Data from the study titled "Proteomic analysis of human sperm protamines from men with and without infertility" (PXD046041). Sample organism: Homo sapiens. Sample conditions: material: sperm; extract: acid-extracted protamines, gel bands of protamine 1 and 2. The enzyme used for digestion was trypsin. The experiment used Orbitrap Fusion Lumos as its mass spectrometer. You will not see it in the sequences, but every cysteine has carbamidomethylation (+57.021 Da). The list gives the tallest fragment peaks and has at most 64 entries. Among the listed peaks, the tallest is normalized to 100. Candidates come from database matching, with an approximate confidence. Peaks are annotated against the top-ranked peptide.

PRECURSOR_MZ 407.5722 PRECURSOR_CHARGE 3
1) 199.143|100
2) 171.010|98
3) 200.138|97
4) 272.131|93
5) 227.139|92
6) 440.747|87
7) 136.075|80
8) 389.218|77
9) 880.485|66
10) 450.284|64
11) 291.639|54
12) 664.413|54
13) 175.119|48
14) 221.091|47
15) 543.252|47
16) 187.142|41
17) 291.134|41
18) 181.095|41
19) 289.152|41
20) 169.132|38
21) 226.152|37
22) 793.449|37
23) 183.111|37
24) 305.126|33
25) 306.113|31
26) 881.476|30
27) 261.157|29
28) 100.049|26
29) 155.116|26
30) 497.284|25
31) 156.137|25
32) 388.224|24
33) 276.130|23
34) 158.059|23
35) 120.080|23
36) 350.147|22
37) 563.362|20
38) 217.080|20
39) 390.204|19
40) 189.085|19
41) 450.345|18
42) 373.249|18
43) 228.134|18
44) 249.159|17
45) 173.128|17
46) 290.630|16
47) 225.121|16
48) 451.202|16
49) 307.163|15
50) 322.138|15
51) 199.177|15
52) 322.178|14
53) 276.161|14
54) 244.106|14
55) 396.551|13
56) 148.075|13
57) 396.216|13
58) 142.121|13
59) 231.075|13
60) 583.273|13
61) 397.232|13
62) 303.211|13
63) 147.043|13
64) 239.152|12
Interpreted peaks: 175.12 y1 +R | 303.21 y2 +K | 450.28 y3 +F | 563.36 y4 +I | 664.41 y5 +T | 793.45 y6 +E | 397.23 y6^2 | 880.49 y7 +S | 440.75 y7^2 | 497.28 y8^2 +L | 228.13 b2 +NL | 388.22 y6-18^2 | 200.14 a2 | 120.08 immonium F
ID: NLLSETIFKR (very high, 99%)
Elemental formula: C55H93N15O16 | Calculated mass: 1219.6925 Da | Share of listed intensity explained: 27% | Cleavages seen: 8 of 9 | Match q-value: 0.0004 | Protein match: A-kinase anchor protein 3 (AKAP3, O75969) | Position in protein: 600-609 | Taxon: Homo sapiens | Residues whose order the peaks leave open: N1-L2